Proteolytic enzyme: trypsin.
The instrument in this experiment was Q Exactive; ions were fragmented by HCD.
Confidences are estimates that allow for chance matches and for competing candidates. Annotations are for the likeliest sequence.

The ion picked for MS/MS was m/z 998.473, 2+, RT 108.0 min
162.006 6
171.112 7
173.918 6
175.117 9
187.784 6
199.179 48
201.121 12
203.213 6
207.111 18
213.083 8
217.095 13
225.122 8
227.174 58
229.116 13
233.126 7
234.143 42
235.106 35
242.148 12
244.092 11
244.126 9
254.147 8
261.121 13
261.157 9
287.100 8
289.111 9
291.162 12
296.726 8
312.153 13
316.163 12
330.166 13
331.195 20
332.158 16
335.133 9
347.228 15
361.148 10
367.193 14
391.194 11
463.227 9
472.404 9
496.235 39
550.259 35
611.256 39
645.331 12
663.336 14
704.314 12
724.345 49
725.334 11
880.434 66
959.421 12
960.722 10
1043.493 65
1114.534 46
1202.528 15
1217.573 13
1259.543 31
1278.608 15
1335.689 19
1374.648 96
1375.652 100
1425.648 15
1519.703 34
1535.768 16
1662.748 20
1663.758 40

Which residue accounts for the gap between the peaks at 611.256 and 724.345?
Between the peaks lies a gap of 113.089, matching leucine or isoleucine (L/I), for which the residue mass is 113.084.

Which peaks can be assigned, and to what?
[(1375.652, "y12 M+1"), (1374.648, "y12"), (880.434, "y8"), (1043.493, "y9"), (724.345, "y6"), (1114.534, "y10"), (1663.758, "y16 M+1"), (611.256, "y5"), (496.235, "y4"), (235.106, "b2"), (1662.748, "y16"), (207.111, "a2"), (332.158, "internal PYA"), (367.193, "y3"), (217.095, "b2-H2O"), (316.163, "b3-H2O"), (391.194, "b4"), (244.126, "internal SVG"), (289.111, "internal GSGS")]

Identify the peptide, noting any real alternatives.
FSVGSGSPYAYGVLDEGYK 99%

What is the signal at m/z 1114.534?
The m/z 1114.534 peak is y10, meaning the last 10 residues (AYGVLDEGYK), charge 1+.